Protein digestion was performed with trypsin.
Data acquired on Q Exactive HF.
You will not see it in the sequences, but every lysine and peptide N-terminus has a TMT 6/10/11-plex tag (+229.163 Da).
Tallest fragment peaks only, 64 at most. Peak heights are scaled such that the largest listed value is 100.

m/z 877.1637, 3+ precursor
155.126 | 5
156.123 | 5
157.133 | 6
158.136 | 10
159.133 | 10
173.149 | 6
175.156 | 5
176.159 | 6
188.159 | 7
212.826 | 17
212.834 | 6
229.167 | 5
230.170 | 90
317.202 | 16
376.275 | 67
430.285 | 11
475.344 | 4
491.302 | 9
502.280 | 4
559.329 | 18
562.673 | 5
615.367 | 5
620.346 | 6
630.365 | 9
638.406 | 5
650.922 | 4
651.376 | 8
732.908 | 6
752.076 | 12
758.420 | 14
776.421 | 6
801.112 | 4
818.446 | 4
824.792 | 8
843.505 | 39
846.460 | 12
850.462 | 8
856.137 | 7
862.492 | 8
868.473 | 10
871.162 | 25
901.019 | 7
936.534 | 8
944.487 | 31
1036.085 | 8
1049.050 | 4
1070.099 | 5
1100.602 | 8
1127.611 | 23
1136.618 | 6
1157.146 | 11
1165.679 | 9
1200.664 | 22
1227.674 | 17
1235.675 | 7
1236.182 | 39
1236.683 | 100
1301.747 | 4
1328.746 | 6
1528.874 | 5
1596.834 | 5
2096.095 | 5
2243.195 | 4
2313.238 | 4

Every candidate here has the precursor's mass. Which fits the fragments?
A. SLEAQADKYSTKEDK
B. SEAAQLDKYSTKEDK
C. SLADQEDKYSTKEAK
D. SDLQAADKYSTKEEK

Candidate A.

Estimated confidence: very high
Assigned peaks: 376.275 [y1], 491.302 [y2], 620.346 [y3], 1165.679 [y6], 1328.746 [y7], 843.505 [y8++], 901.019 [y9++], 936.534 [y10++], 1036.085 [y12++], 1100.602 [y13++], 1157.146 [y14++], 317.202 [b1], 430.285 [b2], 559.329 [b3], 630.365 [b4], 758.420 [b5], 944.487 [b7], 1301.747 [b8], 651.376 [b8++], 732.908 [b9++], 776.421 [b10++], 1070.099 [b13++], 1127.611 [b14++], 871.162 [p-H2O+++], 230.170 [intact tag]